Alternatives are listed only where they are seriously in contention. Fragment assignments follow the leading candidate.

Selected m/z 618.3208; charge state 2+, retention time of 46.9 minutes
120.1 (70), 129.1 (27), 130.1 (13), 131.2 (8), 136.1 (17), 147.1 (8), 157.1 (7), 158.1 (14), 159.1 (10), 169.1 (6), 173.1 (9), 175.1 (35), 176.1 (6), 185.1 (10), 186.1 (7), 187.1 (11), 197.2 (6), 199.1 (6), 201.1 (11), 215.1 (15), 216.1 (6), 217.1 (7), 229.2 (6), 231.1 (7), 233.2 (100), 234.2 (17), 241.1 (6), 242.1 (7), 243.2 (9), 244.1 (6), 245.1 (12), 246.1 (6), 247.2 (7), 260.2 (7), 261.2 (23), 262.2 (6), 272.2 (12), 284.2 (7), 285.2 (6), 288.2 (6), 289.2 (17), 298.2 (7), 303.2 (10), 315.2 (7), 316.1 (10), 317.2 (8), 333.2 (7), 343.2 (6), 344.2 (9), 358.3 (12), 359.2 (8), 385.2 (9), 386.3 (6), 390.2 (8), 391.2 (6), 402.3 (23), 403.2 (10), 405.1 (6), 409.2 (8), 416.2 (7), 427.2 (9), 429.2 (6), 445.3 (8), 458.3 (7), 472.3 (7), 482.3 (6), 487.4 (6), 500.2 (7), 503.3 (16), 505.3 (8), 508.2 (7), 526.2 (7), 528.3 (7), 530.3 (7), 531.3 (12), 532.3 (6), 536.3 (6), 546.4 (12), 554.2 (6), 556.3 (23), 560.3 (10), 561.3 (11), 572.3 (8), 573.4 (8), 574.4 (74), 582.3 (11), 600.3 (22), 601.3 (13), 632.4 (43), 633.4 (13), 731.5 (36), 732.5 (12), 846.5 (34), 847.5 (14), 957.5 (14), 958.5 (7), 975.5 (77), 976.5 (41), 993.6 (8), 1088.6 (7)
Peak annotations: 175.1 (y1 +R), 289.2 (y3 +GG), 402.3 (y4 +I), 531.3 (y5 +E), 632.4 (y6 +T), 731.5 (y7 +V), 846.5 (y8 +D), 975.5 (y9 +E), 1088.6 (y10 +I), 261.2 (b2 +FI), 390.2 (b3 +E), 505.3 (b4 +D), 157.1 (y1-H2O), 215.1 (y2-NH3), 272.2 (y3-NH3), 957.5 (y9-H2O), 243.2 (b2-H2O), 487.4 (b4-H2O), 233.2 (a2), 633.4 (y6 iso1), 732.5 (y7 iso1), 847.5 (y8 iso1), 976.5 (y9 iso1)
ID: FIEDVTEIGGR
Confidence in the match: 99%
PTMs: none
Precursor mass error: +6.2 ppm
Matched intensity: 41%
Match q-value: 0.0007
Protein's organism: Trypanosoma brucei
Measured neutral mass: 1234.627 Da
Stretches of unproven order: none

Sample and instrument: Species: Trypanosoma brucei. Enzyme: trypsin. Run on Orbitrap Fusion Lumos, fragmented with HCD. Fragments were measured at unit resolution, so match them within 0.5 m/z.